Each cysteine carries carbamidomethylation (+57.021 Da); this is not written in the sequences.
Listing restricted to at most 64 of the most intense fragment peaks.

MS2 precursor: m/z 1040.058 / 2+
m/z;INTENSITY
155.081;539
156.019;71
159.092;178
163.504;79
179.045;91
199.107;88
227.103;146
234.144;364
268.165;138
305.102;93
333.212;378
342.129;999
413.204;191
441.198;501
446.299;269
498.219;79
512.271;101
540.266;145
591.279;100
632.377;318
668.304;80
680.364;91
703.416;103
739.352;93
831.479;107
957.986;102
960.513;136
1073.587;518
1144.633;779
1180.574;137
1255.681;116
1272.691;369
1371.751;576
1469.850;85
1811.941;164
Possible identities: {"GPLPEDVVQALEQAWLVSK": 0.99}
Chemical formula: C95H151N23O29
Theoretical neutral mass: 2078.1048 Da
Matched intensity: 84%
Bond coverage: 13 of 18
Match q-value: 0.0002
Measured neutral mass: 2078.101 Da
Order taken from the database: G1-P2, P4-V7, S18-K19
Interpreted peaks:
m/z 155.081: b2
m/z 159.092: W immonium
m/z 199.107: PE-CO internal
m/z 227.103: PE internal
m/z 234.144: y2
m/z 268.165: b3
m/z 333.212: y3
m/z 342.129: PED internal
m/z 441.198: PEDV internal
m/z 446.299: y4
m/z 540.266: PEDVV internal
m/z 591.279: b6-H2O
m/z 632.377: y5
m/z 703.416: y6
m/z 831.479: y7
m/z 960.513: y8
m/z 1073.587: y9
m/z 1144.633: y10
m/z 1255.681: y11-NH3
m/z 1272.691: y11
m/z 1371.751: y12
m/z 1811.941: y16

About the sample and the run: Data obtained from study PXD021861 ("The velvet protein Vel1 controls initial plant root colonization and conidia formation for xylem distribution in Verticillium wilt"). Organism of origin: Verticillium dahliae JR2. Recorded for this sample: strain: JR2; material: mycelium; medium: potato dextrose medium; time: 72 h growth; extract: GFP-Trap affinity pull-down. Cleavage enzyme: trypsin. Instrument | Q Exactive HF. Where isotope peaks gave a fragment's charge, it was converted to its singly charged m/z.